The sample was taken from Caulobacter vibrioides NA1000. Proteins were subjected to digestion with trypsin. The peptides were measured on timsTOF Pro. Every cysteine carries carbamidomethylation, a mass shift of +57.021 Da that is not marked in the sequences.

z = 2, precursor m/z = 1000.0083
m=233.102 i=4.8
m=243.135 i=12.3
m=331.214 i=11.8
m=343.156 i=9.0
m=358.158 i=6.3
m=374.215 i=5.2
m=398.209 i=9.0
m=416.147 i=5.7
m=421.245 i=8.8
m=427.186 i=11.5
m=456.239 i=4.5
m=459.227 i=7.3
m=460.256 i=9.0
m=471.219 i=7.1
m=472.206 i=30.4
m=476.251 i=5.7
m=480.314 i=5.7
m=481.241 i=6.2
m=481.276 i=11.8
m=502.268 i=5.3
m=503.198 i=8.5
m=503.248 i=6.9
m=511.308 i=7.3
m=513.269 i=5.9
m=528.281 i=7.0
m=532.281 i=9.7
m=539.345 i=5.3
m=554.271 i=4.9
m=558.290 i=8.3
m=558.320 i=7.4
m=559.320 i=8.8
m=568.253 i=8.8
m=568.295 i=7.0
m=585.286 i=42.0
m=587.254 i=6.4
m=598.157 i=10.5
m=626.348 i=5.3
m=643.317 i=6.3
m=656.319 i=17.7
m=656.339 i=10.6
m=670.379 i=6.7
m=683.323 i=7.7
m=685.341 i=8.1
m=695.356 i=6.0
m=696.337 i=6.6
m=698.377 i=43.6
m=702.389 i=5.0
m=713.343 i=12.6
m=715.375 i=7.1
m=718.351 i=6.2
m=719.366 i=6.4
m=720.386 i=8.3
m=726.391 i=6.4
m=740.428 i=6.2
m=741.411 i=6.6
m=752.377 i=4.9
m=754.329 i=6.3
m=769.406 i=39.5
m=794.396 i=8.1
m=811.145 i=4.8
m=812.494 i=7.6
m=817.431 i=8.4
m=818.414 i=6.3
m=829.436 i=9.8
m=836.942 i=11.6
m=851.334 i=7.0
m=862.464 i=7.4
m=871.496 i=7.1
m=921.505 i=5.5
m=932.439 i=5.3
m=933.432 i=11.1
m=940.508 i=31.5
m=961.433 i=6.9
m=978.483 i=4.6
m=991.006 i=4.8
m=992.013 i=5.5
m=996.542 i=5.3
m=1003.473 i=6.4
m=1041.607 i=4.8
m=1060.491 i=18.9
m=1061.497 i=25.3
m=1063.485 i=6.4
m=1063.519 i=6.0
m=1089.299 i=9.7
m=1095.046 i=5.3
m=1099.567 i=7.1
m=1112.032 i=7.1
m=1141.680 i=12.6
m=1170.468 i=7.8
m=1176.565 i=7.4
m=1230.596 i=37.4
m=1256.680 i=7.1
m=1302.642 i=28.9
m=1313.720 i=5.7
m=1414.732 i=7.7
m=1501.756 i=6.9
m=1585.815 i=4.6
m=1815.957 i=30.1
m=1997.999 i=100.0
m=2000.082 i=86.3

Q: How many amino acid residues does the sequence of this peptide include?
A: The peptide has 19 residues.

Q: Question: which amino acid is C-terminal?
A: Arginine, i.e. R.

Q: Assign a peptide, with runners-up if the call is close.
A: LNDEILAGLGADDIEGEVR (very strong)

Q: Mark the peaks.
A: {"b3": 343.156, "y4": 460.256, "b4": 472.206, "b5-NH3": 568.253, "b5": 585.286, "a6": 670.379, "y6-NH3": 685.341, "b6": 698.377, "y6": 702.389, "b7-NH3": 752.377, "b7": 769.406, "b9-H2O": 921.505, "y8": 932.439, "prec-H2O^2": 991.006, "b10": 996.542, "y9": 1003.473, "y10": 1060.491, "y12": 1230.596, "y14": 1414.732}
Probably mixed in: IAPIYEGTNGIQAIDLVGR, 2+, precursor 1000.54. Ions: y5 559.320, y10 1041.607, y13 1313.720, y17 1815.957